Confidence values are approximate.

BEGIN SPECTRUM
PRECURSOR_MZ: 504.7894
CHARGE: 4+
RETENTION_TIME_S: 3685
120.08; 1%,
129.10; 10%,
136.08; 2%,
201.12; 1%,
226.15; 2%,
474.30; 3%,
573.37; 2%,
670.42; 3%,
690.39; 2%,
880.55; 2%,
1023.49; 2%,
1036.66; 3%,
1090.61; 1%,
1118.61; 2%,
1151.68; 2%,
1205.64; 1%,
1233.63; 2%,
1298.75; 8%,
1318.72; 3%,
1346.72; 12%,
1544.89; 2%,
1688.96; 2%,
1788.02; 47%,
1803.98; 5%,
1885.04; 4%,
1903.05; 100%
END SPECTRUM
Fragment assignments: y4 474.30, y5 573.37, y6 670.42, y8 880.55, y9 1036.66, y10 1151.68, y11 1298.75, y13 1544.89, y15 1788.02, y16 1903.05, b10 1233.63, b11 1346.72, y16-H2O 1885.04, a2 201.12, a10 1205.64, a11 1318.72, imm F 120.08
Proposed sequence: LDSRFVFDRPLPVSRLV (confident)
Formula: C93H150N26O24
Error: -1.6 ppm
Explained intensity: 88%
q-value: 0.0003
Protein: Proteasome subunit alpha type-1 (PSMA1, Q3T0X5)
Position in protein: 93-109
Taxon: Bos taurus
Order not fixed by the main ion series: S3-R4, F5-V6, S14-V17

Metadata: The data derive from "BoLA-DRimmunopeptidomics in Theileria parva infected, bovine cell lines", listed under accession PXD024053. organism=Bos taurus. The peptides went into the measurement without being digested by a protease.